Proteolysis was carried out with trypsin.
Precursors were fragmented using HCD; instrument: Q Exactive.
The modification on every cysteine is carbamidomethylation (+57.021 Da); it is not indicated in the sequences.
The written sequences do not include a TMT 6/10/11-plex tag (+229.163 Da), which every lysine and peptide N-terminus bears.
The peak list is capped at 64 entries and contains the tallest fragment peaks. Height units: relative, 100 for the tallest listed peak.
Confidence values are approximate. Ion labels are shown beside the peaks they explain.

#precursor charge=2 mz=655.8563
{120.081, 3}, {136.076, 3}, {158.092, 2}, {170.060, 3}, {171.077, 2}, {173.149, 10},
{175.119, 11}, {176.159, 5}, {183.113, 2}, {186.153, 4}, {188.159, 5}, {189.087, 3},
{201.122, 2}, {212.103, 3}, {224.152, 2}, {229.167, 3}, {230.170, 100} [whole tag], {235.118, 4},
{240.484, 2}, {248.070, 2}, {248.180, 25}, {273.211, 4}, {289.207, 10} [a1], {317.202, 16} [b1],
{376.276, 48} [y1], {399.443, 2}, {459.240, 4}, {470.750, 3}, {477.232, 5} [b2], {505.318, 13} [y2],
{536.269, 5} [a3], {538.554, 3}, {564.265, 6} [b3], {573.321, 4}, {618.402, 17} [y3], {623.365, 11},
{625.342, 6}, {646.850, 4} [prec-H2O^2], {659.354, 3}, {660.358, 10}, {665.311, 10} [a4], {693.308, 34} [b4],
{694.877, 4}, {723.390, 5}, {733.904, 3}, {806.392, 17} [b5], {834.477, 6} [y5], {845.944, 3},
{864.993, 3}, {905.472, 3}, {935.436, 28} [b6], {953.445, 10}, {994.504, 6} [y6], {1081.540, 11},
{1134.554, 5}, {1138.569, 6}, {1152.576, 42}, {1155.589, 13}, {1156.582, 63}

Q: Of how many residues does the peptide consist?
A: The peptide is 7 residues long.

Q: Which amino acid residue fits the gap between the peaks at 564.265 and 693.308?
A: Gap of 129.043 observed, consistent with residue mass 129.043 for glutamate (E).

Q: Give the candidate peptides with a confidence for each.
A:
- SCSELEK (confidence 0.99)